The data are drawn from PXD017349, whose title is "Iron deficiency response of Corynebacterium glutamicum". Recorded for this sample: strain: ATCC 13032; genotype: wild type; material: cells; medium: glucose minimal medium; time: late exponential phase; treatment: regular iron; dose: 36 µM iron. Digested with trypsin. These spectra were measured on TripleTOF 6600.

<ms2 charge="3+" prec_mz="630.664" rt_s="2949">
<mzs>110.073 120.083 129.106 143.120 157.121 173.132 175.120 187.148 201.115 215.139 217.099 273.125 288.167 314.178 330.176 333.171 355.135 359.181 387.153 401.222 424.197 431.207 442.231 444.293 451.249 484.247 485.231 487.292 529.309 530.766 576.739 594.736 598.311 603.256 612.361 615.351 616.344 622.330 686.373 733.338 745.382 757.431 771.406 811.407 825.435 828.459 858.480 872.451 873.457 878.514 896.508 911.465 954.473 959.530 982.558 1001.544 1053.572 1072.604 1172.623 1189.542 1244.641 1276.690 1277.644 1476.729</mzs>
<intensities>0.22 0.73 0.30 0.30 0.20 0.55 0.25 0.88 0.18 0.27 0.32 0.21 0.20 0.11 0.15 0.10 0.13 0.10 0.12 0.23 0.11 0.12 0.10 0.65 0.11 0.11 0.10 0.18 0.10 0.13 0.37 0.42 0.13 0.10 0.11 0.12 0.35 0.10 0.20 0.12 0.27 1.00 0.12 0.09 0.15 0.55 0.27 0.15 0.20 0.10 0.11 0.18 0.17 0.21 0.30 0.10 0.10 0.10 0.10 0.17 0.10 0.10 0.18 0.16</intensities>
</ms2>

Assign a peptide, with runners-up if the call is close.
TVTLNDSSITLESKPER [0.99]

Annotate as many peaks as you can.
175.120 is y1 +R; 401.222 is y3 +PE; 201.115 is y3++; 529.309 is y4 +K; 616.344 is y5 +S; 745.382 is y6 +E; 858.480 is y7 +L; 959.530 is y8 +T; 1072.604 is y9 +I; 173.132 is a2